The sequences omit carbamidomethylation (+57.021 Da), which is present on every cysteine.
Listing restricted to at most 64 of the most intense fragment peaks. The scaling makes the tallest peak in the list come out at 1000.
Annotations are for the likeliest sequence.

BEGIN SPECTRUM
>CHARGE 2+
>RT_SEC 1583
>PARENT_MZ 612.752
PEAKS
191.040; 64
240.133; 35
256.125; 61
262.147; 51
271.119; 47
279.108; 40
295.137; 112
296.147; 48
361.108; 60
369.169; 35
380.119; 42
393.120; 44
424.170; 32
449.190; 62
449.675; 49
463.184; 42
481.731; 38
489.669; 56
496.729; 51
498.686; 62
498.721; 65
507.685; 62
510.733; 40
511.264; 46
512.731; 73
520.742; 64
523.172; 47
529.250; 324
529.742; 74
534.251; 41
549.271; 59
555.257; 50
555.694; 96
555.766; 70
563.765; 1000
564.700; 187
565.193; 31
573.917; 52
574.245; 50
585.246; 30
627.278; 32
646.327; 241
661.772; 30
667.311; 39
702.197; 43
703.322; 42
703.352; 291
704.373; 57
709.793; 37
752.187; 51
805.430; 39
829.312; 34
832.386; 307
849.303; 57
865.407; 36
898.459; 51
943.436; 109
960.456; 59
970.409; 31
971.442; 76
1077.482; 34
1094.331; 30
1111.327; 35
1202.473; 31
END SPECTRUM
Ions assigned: {"256.125": "GPT internal", "262.147": "y2", "295.137": "b3-H3PO4", "393.120": "b3", "520.742": "y9-NH3++", "529.250": "y9++", "549.271": "y4", "563.765": "parent-H3PO4++", "646.327": "y5", "703.352": "y6", "832.386": "y7", "943.436": "y8-NH3", "960.456": "y8"}
Best hit: S[Phospho]PQEGPTWSR
Estimated confidence: 99%
Modified residues: phosphorylation on S1
Calculated mass: 1223.4972 Da
Backbone bonds with an ion: 7 of 9
Source protein: Centrosomal protein of 170 kDa protein B (CEP170B, Q9Y4F5)
Organism: Homo sapiens
Residues whose order the peaks leave open: T7-W8, S9-R10

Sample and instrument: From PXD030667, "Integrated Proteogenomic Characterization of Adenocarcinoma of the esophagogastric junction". Sample: Homo sapiens. The peptides come from proteins digested with trypsin. Acquisition instrument: autoflex.